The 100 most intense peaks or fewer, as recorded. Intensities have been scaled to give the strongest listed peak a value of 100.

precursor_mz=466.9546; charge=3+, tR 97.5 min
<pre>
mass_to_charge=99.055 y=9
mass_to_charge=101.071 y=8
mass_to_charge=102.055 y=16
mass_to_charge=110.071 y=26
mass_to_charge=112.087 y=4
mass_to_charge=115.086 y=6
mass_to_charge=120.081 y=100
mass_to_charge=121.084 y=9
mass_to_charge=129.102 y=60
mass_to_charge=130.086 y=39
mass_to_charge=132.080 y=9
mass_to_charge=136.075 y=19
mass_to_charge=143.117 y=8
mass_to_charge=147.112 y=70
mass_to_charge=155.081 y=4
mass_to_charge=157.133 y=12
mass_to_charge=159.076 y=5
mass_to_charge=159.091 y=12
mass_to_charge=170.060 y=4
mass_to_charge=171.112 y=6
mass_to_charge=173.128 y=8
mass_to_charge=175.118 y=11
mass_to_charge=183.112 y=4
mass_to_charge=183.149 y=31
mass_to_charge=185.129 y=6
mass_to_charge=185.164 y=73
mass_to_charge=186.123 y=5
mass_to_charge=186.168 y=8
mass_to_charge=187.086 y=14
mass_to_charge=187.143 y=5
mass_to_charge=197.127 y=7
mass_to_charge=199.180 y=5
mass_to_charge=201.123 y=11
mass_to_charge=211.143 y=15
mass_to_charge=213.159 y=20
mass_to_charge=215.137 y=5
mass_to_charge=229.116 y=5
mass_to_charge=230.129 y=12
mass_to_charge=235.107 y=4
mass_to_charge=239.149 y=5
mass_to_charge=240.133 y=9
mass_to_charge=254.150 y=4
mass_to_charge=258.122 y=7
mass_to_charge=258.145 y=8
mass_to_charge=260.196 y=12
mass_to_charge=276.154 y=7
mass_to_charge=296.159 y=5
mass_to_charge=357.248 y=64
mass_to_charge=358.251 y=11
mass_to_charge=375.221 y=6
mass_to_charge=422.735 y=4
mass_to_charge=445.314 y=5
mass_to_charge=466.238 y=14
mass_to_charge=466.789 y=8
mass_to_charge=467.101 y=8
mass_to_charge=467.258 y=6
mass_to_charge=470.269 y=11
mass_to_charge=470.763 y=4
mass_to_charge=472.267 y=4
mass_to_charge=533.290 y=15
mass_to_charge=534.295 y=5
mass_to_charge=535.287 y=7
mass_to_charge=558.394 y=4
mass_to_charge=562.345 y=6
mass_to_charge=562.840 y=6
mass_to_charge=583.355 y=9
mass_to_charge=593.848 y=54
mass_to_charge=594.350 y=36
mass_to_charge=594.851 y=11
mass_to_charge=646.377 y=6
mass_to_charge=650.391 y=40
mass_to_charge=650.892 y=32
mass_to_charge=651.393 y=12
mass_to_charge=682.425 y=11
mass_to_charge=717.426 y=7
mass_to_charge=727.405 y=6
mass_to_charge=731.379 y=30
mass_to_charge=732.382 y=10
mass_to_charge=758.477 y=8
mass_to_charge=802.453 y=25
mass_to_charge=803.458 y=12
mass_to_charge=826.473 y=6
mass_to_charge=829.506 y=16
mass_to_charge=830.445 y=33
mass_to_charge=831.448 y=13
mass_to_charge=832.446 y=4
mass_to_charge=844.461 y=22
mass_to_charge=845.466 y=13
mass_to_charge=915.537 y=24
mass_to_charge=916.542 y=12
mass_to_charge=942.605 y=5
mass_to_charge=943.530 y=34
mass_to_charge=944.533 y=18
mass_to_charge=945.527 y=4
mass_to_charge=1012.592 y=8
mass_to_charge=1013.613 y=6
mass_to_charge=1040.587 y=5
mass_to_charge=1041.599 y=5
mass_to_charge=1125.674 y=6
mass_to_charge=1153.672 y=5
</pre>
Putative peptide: VLVRVDFNVPIK
Assignment confidence: high, 99%
Alternative assignments: nothing close
Molecular formula: C66H111N17O16; Monoisotopic mass: 1397.8395 Da; Share of listed intensity explained: 56%; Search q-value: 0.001; Measured neutral mass: 1397.842 Da; Order not fixed by the main ion series: V3-D6, F7-N8
Labelled peaks: 147.112 y1 | 260.196 y2 | 357.248 y3 | 717.426 y6 | 593.848 y10^2 | 650.391 y11^2 | 213.159 b2 | 682.425 b6 | 943.530 b8 | 472.267 b8^2 | 129.102 y1-H2O | 130.086 y1-NH3 | 185.164 a2 | 915.537 a8 | 183.149 int(PI-CO) | 197.127 int(VP) | 211.143 int(PI) | 470.269 int(VRVD) | 112.087 Imm-R-NH3 | 120.081 Imm-F | 121.084 Imm-F isotope | 186.168 a2 isotope | 358.251 y3 isotope | 594.350 y10^2 isotope | 594.851 y10^2 2nd isotope | 650.892 y11^2 isotope | 651.393 y11^2 2nd isotope | 916.542 a8 isotope | 944.533 b8 isotope

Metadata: The sample was digested using trypsin. Acquisition: HCD on Q Exactive Plus.